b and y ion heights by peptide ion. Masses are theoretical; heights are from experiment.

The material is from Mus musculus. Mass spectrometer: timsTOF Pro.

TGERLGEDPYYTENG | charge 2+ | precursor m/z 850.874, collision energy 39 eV
420.173=79% "y4";444.220=58% "b4";557.304=37% "b5";583.236=51% "y5";743.368=11% "b7";
843.352=46% "y7";858.395=100% "b8";958.379=27% "y8"

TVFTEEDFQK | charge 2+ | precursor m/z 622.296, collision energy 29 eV
348.192=100% "b3";422.240=61% "y3";537.267=63% "y4";666.309=83% "y5";795.352=52% "y6";
896.400=71% "y7";1043.468=96% "y8"

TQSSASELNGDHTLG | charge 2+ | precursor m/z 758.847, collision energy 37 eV
404.178=72% "b4";475.215=91% "b5";599.278=54% "y6";713.321=13% "y7";804.373=53% "b8";
826.405=62% "y8";955.448=100% "y9";975.438=54% "b10";1042.480=67% "y10";1090.465=60% "b11"

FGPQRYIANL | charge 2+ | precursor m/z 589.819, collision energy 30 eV
317.182=100% "y3";430.208=77% "b4";586.310=91% "b5";749.373=27% "b6";749.430=23% "y6";
862.457=82% "b7";877.489=11% "y7";933.494=83% "b8";974.542=67% "y8";1031.563=48% "y9";
1047.537=66% "b9"

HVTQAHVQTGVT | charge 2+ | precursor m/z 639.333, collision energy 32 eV
377.203=65% "y4";466.241=87% "b4";505.262=59% "y5";537.278=100% "b5";674.337=30% "b6";
741.389=55% "y7";773.405=78% "b7";901.464=81% "b8";1041.532=36% "y10"

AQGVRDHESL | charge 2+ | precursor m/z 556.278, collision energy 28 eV
348.177=66% "y3";356.193=25% "b4";512.294=77% "b5";600.262=24% "y5";627.321=34% "b6";
756.363=54% "y6";764.380=100% "b7";855.432=56% "y7";893.422=37% "b8";912.453=71% "y8";
980.454=84% "b9";1040.512=67% "y9"

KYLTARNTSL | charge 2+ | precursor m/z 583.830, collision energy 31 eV
405.250=59% "b3";590.326=88% "y5";661.363=100% "y6";733.436=14% "b6";762.410=66% "y7";
875.495=74% "y8";948.526=22% "b8";1038.558=78% "y9"

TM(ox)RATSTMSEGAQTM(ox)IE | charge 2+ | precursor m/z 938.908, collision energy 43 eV
408.180=75% "y3";476.229=43% "b4";509.228=68% "y4";637.286=44% "y5";664.308=64% "b6";
765.345=71% "y7";765.356=50% "b7";894.387=57% "y8";896.396=100% "b8";981.419=82% "y9";
983.428=47% "b9"

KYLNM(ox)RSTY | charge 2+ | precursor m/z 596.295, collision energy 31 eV
405.250=12% "b3";526.262=44% "y4";673.297=73% "y5";787.340=84% "y6";822.429=29% "b6";
900.424=91% "y7";1010.509=100% "b8";1063.488=74% "y8"

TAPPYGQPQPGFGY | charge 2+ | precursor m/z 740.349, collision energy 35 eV
386.171=26% "y3";540.245=100% "y5";587.282=45% "b6";715.341=29% "b7";765.357=73% "y7";
812.394=12% "b8";893.415=50% "y8";940.452=34% "b9";950.437=21% "y9";1094.526=34% "b11"

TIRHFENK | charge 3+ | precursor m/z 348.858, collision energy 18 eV
328.187=71% "b5++";371.240=57% "b3";390.198=80% "y3";415.717=53% "y6++";449.730=86% "b7++";
472.259=71% "y7++";508.299=100% "b4";537.267=76% "y4";655.367=46% "b5";674.326=34% "y5";
784.410=33% "b6"